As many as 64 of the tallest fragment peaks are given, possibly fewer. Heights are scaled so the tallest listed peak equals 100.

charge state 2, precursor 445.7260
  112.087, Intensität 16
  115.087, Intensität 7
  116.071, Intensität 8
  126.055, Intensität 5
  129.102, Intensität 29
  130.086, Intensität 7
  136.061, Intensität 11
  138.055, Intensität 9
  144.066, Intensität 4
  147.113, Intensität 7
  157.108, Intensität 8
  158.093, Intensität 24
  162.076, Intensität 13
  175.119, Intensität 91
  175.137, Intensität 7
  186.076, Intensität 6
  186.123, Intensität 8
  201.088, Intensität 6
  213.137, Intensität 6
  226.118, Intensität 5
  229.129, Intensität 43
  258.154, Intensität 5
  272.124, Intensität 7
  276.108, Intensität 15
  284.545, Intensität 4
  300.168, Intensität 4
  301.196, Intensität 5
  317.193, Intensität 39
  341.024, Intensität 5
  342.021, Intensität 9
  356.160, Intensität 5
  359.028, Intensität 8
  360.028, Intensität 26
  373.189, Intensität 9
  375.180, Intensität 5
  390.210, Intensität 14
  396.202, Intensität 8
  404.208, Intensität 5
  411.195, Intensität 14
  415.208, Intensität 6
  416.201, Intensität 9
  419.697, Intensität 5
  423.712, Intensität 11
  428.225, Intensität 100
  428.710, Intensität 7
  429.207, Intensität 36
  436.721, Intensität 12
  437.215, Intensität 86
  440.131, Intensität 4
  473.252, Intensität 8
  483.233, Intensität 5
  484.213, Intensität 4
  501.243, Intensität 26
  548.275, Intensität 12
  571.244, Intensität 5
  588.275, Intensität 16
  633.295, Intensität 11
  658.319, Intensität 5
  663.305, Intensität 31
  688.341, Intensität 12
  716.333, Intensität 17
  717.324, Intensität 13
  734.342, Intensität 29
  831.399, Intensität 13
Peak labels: {"112.087": "immonium R-NH3", "157.108": "y1-H2O", "158.093": "y1-NH3", "175.119": "y1", "258.154": "b2", "390.210": "y3", "436.721": "precursor-H2O^2", "437.215": "precursor-NH3^2", "483.233": "b4-H2O", "484.213": "b4-NH3", "501.243": "b4", "571.244": "b5-NH3", "588.275": "b5", "633.295": "y5", "688.341": "a6", "716.333": "b6", "734.342": "y6"}
Potential peptides:
* RTNESQR | confident, 99%
PTMs: none
Cleavages seen: 5 of 6
Source protein: Transcription termination factor Rho (rho, B2UQ10)
Protein positions: 226-232
Precursor neutral mass: 889.437 Da

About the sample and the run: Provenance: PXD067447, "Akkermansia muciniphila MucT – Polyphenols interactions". This sample is of Akkermansia muciniphila ATCC BAA-835 origin. Sample conditions: strain: MucT (ATCC BAA-835); material: cells; medium: basal medium; treatment: vehicle control; time: 21 h. Proteins were subjected to digestion with trypsin. Acquisition details: instrument Orbitrap Exploris 480, fragmentation HCD.